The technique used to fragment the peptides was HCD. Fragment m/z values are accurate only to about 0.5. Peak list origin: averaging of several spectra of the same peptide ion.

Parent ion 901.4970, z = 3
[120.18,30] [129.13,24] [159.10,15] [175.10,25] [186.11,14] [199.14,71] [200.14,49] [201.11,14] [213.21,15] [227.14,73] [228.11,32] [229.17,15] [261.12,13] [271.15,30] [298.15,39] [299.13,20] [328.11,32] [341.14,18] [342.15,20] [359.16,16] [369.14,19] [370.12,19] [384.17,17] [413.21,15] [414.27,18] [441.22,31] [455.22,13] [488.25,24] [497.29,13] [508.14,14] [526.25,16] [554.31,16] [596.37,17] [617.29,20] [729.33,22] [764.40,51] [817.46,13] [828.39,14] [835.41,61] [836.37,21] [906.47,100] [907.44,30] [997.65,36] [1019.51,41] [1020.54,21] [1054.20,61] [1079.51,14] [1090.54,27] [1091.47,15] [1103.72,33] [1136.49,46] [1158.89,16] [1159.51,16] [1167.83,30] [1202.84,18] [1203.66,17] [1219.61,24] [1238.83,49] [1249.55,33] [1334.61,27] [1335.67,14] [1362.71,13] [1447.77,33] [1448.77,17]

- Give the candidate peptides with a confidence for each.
  LLAAQVLFVDGKLDEAIAAFEELAR
Est. probability: 0.99

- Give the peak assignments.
  906.47 → y8
227.14 → b2
199.14 → a2
1054.20 → y19²⁺
835.41 → y7
764.40 → y6
1238.83 → y23²⁺
1019.51 → y9
298.15 → b3
997.65 → y18²⁺
1103.72 → y20²⁺
1447.77 → y13
1167.83 → y21²⁺
120.18 → imm(F)
907.44 → y8 13C
1334.61 → y12
1090.54 → y10
175.10 → y1
488.25 → y4
1219.61 → y11
836.37 → y7 13C
1020.54 → y9 13C
617.29 → y5
342.15 → y3-NH3
369.14 → b4
341.14 → y3-H2O or a4
596.37 → b6
1448.77 → y13 13C
526.25 → y14³⁺
359.16 → y3
1091.47 → y10 13C
1335.67 → y12 13C
497.29 → b5

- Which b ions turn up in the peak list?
  b2, b3, b4, b5 and b6.